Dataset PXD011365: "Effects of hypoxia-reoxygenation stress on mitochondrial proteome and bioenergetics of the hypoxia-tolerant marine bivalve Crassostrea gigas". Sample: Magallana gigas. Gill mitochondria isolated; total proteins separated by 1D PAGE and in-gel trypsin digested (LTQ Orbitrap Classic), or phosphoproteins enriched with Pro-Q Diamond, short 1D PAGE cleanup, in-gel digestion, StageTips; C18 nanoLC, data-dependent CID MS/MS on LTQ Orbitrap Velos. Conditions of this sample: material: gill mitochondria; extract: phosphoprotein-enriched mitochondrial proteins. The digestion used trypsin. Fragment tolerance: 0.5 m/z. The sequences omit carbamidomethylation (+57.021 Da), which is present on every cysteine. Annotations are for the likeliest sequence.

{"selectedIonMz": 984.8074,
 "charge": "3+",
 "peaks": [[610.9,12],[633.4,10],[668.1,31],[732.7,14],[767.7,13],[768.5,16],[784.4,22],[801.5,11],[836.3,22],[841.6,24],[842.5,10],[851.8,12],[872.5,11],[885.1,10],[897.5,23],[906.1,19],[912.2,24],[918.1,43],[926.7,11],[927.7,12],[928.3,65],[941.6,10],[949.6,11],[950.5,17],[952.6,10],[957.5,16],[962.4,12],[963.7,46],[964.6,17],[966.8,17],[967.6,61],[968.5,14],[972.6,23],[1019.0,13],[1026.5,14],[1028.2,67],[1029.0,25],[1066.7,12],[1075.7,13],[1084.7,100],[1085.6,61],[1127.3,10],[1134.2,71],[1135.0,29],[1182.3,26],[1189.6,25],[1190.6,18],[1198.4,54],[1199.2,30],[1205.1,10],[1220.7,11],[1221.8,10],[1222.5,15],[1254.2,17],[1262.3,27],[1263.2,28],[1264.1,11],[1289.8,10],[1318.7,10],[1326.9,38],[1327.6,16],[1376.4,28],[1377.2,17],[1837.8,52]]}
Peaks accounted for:
1220.7 → y10
610.9 → y10^2+
668.1 → y11^2+ +N
732.7 → y12^2+ +E
767.7 → y13^2+ +A
841.6 → y14^2+ +F
963.7 → y16^2+ +DE
1028.2 → y17^2+ +E
1084.7 → y18^2+ +L
1134.2 → y19^2+ +V
1198.4 → y20^2+ +Q
1262.3 → y21^2+ +Q
1326.9 → y22^2+ +E
885.1 → y22^3+
1376.4 → y23^2+ +V
918.1 → y23^3+
784.4 → b7
897.5 → b8 +L
1026.5 → b9 +E
1075.7 → y18-18^2+
962.4 → b17-18^2+
906.1 → y15^2+ or b16-18^2+
1221.8 → y10 isotope
ID: AEVEQQVLEDEFAENPLSSFHTLYR isolated at M+1 (0.90)